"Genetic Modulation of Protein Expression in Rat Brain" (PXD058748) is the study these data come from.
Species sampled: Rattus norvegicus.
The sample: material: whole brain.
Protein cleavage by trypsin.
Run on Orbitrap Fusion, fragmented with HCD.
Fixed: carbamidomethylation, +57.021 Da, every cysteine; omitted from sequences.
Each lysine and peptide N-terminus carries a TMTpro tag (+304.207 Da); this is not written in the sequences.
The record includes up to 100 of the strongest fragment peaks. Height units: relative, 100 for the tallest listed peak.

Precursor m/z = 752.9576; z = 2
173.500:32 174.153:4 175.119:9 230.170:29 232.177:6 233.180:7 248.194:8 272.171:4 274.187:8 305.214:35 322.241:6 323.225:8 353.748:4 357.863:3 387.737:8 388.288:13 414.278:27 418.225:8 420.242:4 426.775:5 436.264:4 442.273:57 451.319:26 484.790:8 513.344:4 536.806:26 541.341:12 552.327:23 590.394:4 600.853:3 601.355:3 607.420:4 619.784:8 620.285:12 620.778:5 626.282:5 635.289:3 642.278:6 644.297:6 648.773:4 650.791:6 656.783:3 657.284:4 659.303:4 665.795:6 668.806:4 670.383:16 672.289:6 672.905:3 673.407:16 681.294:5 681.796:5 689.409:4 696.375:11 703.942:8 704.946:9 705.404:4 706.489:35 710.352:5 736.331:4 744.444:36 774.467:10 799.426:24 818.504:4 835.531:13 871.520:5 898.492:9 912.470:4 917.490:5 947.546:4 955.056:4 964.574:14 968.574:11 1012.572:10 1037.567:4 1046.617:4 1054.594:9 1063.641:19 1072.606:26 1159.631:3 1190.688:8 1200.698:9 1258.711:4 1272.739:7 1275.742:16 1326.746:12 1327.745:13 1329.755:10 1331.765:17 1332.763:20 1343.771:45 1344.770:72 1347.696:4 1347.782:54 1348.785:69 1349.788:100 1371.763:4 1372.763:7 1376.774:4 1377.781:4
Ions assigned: 305.214 -> cleaved tag; 414.278 -> a1+; 442.273 -> b1+; 451.319 -> y1+; 513.344 -> a2+; 541.341 -> b2+; 590.394 -> y2-NH3+; 607.420 -> y2+; 670.383 -> b3+; 706.489 -> y3+; 744.444 -> precursor-NH3++; 799.426 -> b4+; 818.504 -> y4-NH3+; 835.531 -> y4+; 898.492 -> b5+; 947.546 -> y5-NH3+; 964.574 -> y5+; 1037.567 -> b6-NH3+; 1046.617 -> y6-NH3+; 1054.594 -> b6+; 1063.641 -> y6+
Sequence: HVEEVRK
Reliability: confident, 99%
Other possibilities: -
Modified residues: only the fixed ones; Precursor mass error: -0.8 ppm; Share of listed intensity explained: 28%; Observed mass: 1503.901 Da